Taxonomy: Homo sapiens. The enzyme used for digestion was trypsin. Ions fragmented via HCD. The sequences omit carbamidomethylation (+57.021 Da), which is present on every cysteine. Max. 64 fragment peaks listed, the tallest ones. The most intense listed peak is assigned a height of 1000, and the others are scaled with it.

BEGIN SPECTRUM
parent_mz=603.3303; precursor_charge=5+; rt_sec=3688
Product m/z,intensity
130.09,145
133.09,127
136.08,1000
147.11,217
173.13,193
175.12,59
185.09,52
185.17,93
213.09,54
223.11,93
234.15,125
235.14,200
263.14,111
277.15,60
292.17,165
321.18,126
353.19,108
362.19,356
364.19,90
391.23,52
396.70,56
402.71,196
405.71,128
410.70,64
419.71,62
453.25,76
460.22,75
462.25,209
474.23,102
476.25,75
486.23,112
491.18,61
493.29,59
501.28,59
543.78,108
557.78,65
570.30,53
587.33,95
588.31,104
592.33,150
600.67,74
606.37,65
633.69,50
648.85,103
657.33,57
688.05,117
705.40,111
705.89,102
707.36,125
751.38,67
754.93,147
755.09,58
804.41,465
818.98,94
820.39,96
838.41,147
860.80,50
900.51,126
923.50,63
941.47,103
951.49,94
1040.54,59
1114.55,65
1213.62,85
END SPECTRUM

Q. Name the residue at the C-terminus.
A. The residue is lysine (K).

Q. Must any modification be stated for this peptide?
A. No, there is none to report.

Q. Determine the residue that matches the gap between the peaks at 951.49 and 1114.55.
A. Difference 163.06, in line with tyrosine (Y) (residue mass 163.06).

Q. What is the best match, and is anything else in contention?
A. SRKESYSIYVYKVLKQVHPDTGISSK
Reliability: 99%

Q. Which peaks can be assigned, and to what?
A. 147.11 is y1, 234.15 is y2, 321.18 is y3, 592.33 is y6, 707.36 is y7, 804.41 is y8, 402.71 is y8++, 941.47 is y9, 1040.54 is y10, 648.85 is y12++, 754.93 is y14++, 818.98 is y15++, 900.51 is y16++, 600.67 is y16+++, 633.69 is y17+++, 688.05 is y18+++, 501.28 is b4, 588.31 is b5, 751.38 is b6, 838.41 is b7, 419.71 is b7++, 951.49 is b8, 476.25 is b8++, 1114.55 is b9, 557.78 is b9++, 1213.62 is b10, 130.09 is y1-NH3, 570.30 is b5-H2O, 820.39 is b7-H2O, 410.70 is b7-H2O++, 923.50 is a8, 185.09 is internal PD-CO, 213.09 is internal PD, 235.14 is internal YV-CO, 263.14 is internal YV, 277.15 is internal IY, 292.17 is internal YK, 364.19 is internal YSI, 391.23 is internal VYK, 493.29 is internal KQVH, 136.08 is imm(Y)

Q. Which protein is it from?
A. Histone H2B type 1-J (H2BC11, P06899), residues 33 to 58 (other genes whose proteins hold it: 3).

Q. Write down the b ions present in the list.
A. b4, b5, b6, b7, b8, b9 and b10.